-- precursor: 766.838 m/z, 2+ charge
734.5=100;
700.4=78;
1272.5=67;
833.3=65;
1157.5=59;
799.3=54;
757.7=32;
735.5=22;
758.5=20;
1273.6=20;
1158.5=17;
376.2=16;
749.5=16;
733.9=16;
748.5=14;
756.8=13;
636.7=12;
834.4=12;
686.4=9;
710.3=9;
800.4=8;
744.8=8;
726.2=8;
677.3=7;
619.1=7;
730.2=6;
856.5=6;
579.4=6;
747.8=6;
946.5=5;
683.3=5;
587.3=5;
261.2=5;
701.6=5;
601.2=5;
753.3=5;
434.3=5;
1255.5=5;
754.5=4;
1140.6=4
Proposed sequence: IM[Oxidation]DPNIVGNEHYD 99%
Molecular formula: C65H97N17O24S | Theoretical neutral mass: 1531.6613 Da | Matched intensity: 82% | Bond coverage: 8 of 12 | Protein match: ATP synthase F(1) complex catalytic subunit beta, mitochondrial (Atp5f1b, P56480) | Neutral mass: 1531.661 Da | Termini: one end was not made by the enzyme
Annotation:
b2 261.2
b3 376.2
y3 434.3
y10^2 579.4
b5 587.3
y11^2 636.7
y5 677.3
b6-NH3 683.3
b6 700.4
y12^2 710.3
y6 734.5
y6 isotope 735.5
precursor-H2O^2 757.7
b7 799.3
b7 isotope 800.4
y7 833.3
y7 isotope 834.4
b8 856.5
y8 946.5
y10-NH3 1140.6
y10 1157.5
y10 isotope 1158.5
y11-NH3 1255.5
y11 1272.5
y11 isotope 1273.6

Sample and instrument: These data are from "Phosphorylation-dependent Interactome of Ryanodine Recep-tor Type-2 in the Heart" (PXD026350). Derived from Mus musculus. Conditions of this sample: material: heart ventricle lysate; treatment: IgG isotype control antibody. Digestion: trypsin. Acquisition details: instrument LTQ Orbitrap Discovery, fragmentation CID. Expect fragment mass errors of up to 0.5 m/z.